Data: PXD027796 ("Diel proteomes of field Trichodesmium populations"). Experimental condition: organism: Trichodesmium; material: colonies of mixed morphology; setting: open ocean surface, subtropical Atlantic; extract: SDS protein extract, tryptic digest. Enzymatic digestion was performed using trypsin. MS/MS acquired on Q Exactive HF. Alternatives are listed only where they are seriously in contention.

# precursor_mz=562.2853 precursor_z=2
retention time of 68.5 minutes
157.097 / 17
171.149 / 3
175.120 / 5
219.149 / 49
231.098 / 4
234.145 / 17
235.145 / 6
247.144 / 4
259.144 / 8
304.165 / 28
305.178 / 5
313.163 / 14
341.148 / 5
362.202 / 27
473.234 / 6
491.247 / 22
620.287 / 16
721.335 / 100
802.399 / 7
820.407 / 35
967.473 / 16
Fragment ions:
m/z 234.145: y2 +SK
m/z 305.178: y3 +A
m/z 362.202: y4 +G
m/z 491.247: y5 +E
m/z 620.287: y6 +E
m/z 721.335: y7 +T
m/z 820.407: y8 +V
m/z 967.473: y9 +F
m/z 157.097: b2 +GV
m/z 304.165: b3 +F
m/z 473.234: y5-H2O
m/z 802.399: y8-H2O
m/z 219.149: int(VF-CO)
m/z 231.098: int(TE)
m/z 247.144: int(VF)
Best hit: GVFVTEEGASK - 0.99
Explained intensity: 90%
Neutral mass: 1122.556 Da
Residues whose order the peaks leave open: G1-V2, S10-K11